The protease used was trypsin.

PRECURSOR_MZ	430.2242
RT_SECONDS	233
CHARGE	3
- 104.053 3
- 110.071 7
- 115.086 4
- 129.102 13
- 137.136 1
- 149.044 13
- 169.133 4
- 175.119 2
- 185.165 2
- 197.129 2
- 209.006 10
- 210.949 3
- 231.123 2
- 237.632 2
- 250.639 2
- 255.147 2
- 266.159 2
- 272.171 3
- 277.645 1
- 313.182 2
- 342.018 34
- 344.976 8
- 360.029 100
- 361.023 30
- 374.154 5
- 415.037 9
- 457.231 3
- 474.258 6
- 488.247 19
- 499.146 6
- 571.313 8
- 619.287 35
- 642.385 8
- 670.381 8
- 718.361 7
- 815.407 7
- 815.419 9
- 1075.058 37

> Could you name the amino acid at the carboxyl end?
R = arginine.

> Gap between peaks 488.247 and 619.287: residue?
The distance between the peaks is 131.040, which fits the residue mass of methionine (M), 131.040.

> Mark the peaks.
175.119: y1
272.171: y2
488.247: y4
619.287: y5
718.361: y6
815.407: y7
266.159: b2
474.258: b4
237.632: b4²⁺
571.313: b5
670.381: b6
255.147: y2-NH3
457.231: b4-NH3
277.645: b5-NH3²⁺
642.385: a6
104.053: immonium M
110.071: immonium H

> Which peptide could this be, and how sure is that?
KHHAPVMESPR (0.99)

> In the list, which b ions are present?
b2, b4, b5 and b6.

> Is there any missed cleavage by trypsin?
Cleavage was missed after K1, for a total of 1.

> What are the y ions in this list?
y1, y2, y4, y5, y6 and y7.